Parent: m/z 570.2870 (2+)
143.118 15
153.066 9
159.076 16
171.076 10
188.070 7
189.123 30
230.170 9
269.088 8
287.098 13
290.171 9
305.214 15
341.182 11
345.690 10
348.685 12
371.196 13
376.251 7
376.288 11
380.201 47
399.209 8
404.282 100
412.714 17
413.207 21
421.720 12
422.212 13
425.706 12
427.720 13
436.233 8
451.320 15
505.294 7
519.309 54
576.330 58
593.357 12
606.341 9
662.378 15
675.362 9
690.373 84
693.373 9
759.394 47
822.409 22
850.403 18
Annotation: 159.076 int. TG | 189.123 y2 | 287.098 int. DGN | 290.171 y3 | 305.214 intact tag | 376.288 a1 | 404.282 b1 | 519.309 b2 | 576.330 b3 | 662.378 a4 | 690.373 b4 | 822.409 a5 | 850.403 b5
Proposed peptides:
* [TMTpro]-VDGNC[Carbamidomethyl]TGL: uncertain
* [TMTpro]-VDGNC[Carbamidomethyl]TGI: uncertain
Precursor neutral mass: 1138.559 Da

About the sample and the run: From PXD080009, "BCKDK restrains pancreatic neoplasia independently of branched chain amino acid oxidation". The material is from Mus musculus. Pancreas ground under liquid nitrogen, lysed with SDC, S-trap tryptic digestion, TMTpro 16-plex labelling, Fe-NTA phosphopeptide enrichment, nanoLC Orbitrap Fusion Lumos with FAIMS, DDA hrMS2. Sample conditions: material: pancreas tissue; extract: phosphopeptide enrichment (Fe-NTA). Protease for the digest: trypsin. Setup: Orbitrap Fusion Lumos, HCD.